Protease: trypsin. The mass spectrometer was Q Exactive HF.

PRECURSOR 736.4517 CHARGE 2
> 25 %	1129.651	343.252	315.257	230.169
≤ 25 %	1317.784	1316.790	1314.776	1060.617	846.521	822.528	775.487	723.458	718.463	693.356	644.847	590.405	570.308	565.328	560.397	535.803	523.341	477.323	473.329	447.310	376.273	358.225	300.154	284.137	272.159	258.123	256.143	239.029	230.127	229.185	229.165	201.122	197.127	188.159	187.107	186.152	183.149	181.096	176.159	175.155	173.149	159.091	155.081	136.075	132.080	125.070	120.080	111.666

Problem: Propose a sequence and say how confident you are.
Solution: (tmt)-LPWAGQLTK(tmt) (prob. 99%)

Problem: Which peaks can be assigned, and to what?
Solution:
159.091: W immonium
230.127: internal WA-CO
230.169: intact tag
256.143: internal PW-CO
258.123: internal WA
284.137: internal PW
315.257: a1
343.252: b1
376.273: y1
477.323: y2
565.328: y8 2+
590.405: y3
718.463: y4
775.487: y5
846.521: y6
1129.651: y8

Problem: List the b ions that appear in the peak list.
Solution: b1.

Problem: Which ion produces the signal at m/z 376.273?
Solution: The peak at m/z 376.273 belongs to y1, i.e. the last residue (K), charge 1+.